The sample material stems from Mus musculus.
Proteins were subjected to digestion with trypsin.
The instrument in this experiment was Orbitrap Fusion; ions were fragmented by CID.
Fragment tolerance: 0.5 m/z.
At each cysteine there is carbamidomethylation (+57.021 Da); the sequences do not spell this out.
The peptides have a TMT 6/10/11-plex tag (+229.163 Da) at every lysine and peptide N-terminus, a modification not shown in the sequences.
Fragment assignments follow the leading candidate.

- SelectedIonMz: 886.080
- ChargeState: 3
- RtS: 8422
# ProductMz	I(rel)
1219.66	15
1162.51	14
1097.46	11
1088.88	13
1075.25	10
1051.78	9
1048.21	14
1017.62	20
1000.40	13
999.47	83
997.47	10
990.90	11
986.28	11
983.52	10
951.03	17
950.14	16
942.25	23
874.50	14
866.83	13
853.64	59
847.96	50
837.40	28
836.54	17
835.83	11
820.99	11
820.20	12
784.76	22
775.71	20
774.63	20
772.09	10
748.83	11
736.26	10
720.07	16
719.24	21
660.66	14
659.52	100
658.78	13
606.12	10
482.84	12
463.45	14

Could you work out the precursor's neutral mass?
(m/z − 1.00728) × 3 = 2655.218 Da.

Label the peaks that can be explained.
ion	m/z
y4	659.52
b15^2	999.47
prec-H3PO4^3	853.64
b14^2	942.25
y7	1017.62
y5	774.63
y9	1219.66
b16^2	1048.21
y4+i	660.66
y2	463.45
b6^2	482.84
b17^2	1097.46
b9-H3PO4^2	606.12

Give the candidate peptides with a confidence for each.
1. AVS[Phospho]MHEVNMEMAENDPVSK, near certain, 99%

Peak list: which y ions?
y2, y4, y5, y7 and y9.

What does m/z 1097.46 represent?
At m/z 1097.46: b17^2, corresponding to the first 17 residues (AVSMHEVNMEMAENDPV), charge 2+.

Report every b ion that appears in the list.
b6, b14, b15, b16 and b17.